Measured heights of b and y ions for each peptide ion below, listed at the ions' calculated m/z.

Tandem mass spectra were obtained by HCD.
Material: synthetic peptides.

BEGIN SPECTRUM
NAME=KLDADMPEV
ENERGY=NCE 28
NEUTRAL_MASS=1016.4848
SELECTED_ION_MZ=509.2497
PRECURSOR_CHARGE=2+
118.086 | 0.340 = y(1)
242.186 | 0.020 = b(2)
247.129 | 0.030 = y(2)
337.663 | 0.020 = b(6)(2+)
344.182 | 0.360 = y(3)
357.213 | 0.030 = b(3)
428.250 | 0.020 = b(4)
475.222 | 0.040 = y(4)
543.277 | 0.200 = b(5)
674.318 | 1.000 = b(6)
771.371 | 0.050 = b(7)
900.413 | 0.540 = b(8)
END SPECTRUM

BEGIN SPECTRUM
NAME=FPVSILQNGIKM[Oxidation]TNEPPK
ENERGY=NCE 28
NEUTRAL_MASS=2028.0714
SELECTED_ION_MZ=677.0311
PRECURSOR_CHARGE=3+
147.113 | 0.018 = y(1)
244.166 | 0.073 = y(2)
245.128 | 0.273 = b(2)
341.218 | 0.382 = y(3)
344.197 | 0.073 = b(3)
686.848 | 0.073 = y(12)(2+)
743.390 | 0.182 = y(13)(2+)
799.932 | 0.146 = y(14)(2+)
832.387 | 0.018 = y(7)
843.448 | 1.000 = y(15)(2+)
844.937 | 0.018 = b(15)(2+)
892.982 | 0.527 = y(16)(2+)
893.464 | 0.509 = b(16)(2+)
941.509 | 0.164 = y(17)(2+)
941.990 | 0.127 = b(17)(2+)
956.520 | 0.018 = b(9)
960.482 | 0.073 = y(8)
1069.604 | 0.036 = b(10)
END SPECTRUM

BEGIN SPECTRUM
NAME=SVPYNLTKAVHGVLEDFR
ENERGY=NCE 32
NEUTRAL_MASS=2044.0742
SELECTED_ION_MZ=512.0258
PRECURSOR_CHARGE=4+
175.119 | 0.070 = y(1)
187.108 | 0.290 = b(2)
322.187 | 1.000 = y(2)
437.214 | 0.090 = y(3)
486.749 | 0.140 = y(8)(2+)
536.283 | 0.020 = y(9)(2+)
537.303 | 0.040 = b(10)(2+)
566.257 | 0.140 = y(4)
571.801 | 0.050 = y(10)(2+)
587.981 | 0.070 = y(15)(3+)
620.332 | 0.400 = y(16)(3+)
635.849 | 0.080 = y(11)(2+)
679.341 | 0.260 = y(5)
686.373 | 0.150 = y(12)(2+)
742.915 | 0.100 = y(13)(2+)
778.409 | 0.080 = y(6)
799.936 | 0.310 = y(14)(2+)
835.431 | 0.310 = y(7)
881.468 | 0.180 = y(15)(2+)
972.490 | 0.150 = y(8)
1071.558 | 0.060 = y(9)
1142.595 | 0.070 = y(10)
1270.690 | 0.020 = y(11)
END SPECTRUM

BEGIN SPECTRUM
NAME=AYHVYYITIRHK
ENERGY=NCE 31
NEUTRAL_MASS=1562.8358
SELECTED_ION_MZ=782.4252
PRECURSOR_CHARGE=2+
147.113 | 0.030 = y(1)
284.172 | 0.090 = y(2)
372.167 | 1.000 = b(3)
440.273 | 0.070 = y(3)
471.235 | 0.440 = b(4)
553.357 | 0.040 = y(4)
596.846 | 0.020 = y(9)(2+)
634.298 | 0.140 = b(5)
640.843 | 0.040 = b(10)(2+)
654.405 | 0.190 = y(5)
665.375 | 0.430 = y(10)(2+)
709.372 | 0.040 = b(11)(2+)
746.907 | 0.040 = y(11)(2+)
767.489 | 0.210 = y(6)
797.362 | 0.100 = b(6)
910.446 | 0.050 = b(7)
930.552 | 0.390 = y(7)
1093.615 | 0.980 = y(8)
1192.684 | 0.440 = y(9)
1280.679 | 0.050 = b(10)
1329.743 | 0.050 = y(10)
1417.738 | 0.020 = b(11)
END SPECTRUM

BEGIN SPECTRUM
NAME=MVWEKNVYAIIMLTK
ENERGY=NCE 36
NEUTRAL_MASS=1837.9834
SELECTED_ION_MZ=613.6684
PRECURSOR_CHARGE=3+
147.113 | 0.596 = y(1)
231.116 | 0.404 = b(2)
248.160 | 0.789 = y(2)
361.245 | 0.635 = y(3)
417.195 | 0.077 = b(3)
444.226 | 0.077 = b(7)(2+)
492.285 | 0.846 = y(4)
546.238 | 0.289 = b(4)
605.369 | 1.000 = y(5)
647.384 | 0.077 = y(11)(2+)
718.453 | 0.500 = y(6)
788.376 | 0.481 = b(6)
789.490 | 0.769 = y(7)
887.444 | 0.308 = b(7)
952.554 | 0.519 = y(8)
1051.622 | 0.077 = y(9)
1165.665 | 0.115 = y(10)
END SPECTRUM